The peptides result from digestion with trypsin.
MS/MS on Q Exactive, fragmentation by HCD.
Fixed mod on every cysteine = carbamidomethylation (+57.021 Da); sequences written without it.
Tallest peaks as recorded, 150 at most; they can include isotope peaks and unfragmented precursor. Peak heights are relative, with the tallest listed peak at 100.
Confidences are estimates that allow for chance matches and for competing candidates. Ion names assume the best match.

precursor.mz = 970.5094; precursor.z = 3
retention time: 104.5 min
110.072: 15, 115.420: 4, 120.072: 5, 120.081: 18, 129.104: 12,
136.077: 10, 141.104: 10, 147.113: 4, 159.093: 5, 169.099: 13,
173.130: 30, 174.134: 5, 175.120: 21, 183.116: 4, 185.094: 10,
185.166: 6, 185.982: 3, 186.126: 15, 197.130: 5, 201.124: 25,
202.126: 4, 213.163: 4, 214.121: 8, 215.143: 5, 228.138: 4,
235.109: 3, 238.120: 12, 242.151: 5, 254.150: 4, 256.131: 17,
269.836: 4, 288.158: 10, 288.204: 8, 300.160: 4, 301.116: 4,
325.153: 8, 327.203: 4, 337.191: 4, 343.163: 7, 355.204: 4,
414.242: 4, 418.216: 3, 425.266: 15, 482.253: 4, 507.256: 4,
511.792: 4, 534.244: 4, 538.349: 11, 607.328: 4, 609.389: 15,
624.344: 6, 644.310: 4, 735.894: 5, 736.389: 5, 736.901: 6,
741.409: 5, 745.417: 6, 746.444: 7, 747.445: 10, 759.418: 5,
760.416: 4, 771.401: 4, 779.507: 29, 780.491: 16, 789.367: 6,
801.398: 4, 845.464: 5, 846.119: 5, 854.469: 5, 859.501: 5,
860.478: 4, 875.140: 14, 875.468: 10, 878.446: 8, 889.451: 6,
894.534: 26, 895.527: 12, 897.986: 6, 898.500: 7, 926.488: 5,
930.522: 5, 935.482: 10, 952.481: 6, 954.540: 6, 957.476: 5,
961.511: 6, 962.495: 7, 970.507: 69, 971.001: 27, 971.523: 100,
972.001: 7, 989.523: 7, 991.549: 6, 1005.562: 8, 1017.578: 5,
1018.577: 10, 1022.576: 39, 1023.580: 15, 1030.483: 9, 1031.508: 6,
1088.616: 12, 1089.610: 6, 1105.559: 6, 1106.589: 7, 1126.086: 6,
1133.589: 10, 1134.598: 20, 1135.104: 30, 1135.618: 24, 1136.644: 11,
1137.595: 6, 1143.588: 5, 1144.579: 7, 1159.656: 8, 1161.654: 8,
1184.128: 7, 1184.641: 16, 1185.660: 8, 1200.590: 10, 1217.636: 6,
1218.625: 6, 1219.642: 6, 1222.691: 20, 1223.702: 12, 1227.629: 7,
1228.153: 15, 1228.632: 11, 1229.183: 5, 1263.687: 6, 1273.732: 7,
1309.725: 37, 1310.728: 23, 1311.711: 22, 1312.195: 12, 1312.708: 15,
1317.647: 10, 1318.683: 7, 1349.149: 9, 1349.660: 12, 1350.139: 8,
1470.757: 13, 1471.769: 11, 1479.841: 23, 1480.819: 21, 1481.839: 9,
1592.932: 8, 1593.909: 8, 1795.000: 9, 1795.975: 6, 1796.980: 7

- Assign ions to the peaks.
  110.072  H immonium
173.130  a2
174.134  a2 M+1
175.120  y1
183.116  b2-H2O
201.124  b2
202.126  b2 M+1
238.120  SPA-H2O internal
242.151  GLA internal
256.131  SPA internal
288.158  b3
288.204  y2
301.116  QDG internal
343.163  SPAS internal
425.266  y3
511.792  y9++
538.349  y4
609.389  y5
624.344  b7-H2O
779.507  y7
845.464  y16-H2O++
854.469  y16++
894.534  y8
897.986  y17++
954.540  y18++
1005.562  y9-NH3
1022.576  y9
1023.580  y9 M+1
1126.086  y22-NH3++
1134.598  y22++
1135.104  y22++ M+1
1184.128  y23++
1222.691  y11
1223.702  y11 M+1
1227.629  y24++
1309.725  y12
1310.728  y12 M+1
1311.711  y26++
1317.647  b14
1479.841  y14
1592.932  y15
1795.000  y17

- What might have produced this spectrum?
  SLSPASVGSDTLSDLGISSLQDGLALHIR
Probability correct: 0.90

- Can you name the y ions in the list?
  y1, y2, y3, y4, y5, y7, y8, y9, y11, y12, y14, y15, y16, y17, y18, y22, y23, y24 and y26.

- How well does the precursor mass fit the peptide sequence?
  The mass error is -2.7 ppm, as the calculated m/z is 970.5120.

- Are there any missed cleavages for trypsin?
  The peptide contains none.